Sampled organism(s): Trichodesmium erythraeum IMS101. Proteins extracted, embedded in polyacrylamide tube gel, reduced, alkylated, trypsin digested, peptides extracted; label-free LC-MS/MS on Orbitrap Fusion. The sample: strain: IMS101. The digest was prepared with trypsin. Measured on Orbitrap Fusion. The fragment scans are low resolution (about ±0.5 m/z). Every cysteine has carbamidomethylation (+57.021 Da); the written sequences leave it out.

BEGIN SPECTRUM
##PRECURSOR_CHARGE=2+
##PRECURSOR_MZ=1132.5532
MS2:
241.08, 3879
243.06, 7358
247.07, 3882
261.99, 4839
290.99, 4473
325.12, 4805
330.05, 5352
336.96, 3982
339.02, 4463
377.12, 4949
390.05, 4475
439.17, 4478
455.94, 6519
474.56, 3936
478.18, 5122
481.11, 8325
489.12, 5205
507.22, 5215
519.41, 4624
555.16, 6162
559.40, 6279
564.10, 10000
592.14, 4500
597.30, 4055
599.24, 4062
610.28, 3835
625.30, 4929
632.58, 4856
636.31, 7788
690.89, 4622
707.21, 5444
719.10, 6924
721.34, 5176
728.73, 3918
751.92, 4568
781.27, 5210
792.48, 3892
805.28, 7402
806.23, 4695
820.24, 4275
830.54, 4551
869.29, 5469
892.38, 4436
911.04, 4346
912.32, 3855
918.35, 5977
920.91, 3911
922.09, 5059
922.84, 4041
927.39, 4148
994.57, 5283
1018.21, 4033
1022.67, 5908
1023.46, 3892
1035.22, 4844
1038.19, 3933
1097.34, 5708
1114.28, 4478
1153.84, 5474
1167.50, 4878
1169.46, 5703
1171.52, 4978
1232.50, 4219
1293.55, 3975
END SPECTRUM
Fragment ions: y3 +MVK (377.12), y7 (805.28), y8 +L (918.35), b2 +VF (247.07), b4 +NQ (489.12), b5 +F (636.31), y7 M+1 (806.23)
Ranked matches:
1) VFNQFTEM[Oxidation]FSVLDLAEMVK (0.90)
PTMs: oxidation on M8
Elemental formula: C103H158N22O31S2
Calculated monoisotopic mass: 2263.0905 Da
Precursor mass error: +0.6 ppm
Share of listed intensity explained: 12%
Cleavages seen: 6 of 18
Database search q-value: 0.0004
Source protein: UDP-sulfoquinovose synthase (Tery_0398, Q119G0)
Taxon: Trichodesmium erythraeum
Observed mass: 2263.092 Da